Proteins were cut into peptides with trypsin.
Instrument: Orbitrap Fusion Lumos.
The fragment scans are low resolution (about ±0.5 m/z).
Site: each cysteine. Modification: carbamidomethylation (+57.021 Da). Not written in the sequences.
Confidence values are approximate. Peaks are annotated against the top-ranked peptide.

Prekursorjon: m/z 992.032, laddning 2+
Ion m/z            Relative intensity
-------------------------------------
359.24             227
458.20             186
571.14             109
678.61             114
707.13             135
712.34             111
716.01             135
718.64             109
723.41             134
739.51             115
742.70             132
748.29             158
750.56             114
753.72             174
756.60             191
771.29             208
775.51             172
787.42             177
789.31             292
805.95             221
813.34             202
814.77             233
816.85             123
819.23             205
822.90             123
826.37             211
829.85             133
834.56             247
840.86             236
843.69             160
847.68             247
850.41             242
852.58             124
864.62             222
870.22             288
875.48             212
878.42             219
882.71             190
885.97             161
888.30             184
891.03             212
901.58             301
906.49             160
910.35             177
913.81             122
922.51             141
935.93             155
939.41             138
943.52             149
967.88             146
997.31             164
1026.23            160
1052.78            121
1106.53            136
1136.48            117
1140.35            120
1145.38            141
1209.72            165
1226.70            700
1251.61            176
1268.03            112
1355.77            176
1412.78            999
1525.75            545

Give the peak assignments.
359.24 b3; 458.20 b4; 678.61 y12^2; 707.13 y13^2; 870.22 y16^2; 901.58 y8; 1209.72 y11-NH3; 1226.70 y11; 1355.77 y12; 1412.78 y13; 1525.75 y14

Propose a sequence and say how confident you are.
IMNVIGEPIDERGPITTK - 99%

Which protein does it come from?
ATP synthase subunit beta (ATP5F1B, A0A6J0SV67), residues 147 to 164.

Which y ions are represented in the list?
y8, y11, y12, y13, y14 and y16.

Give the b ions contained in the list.
b3 and b4.

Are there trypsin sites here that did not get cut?
Number missed: 1, directly after R12.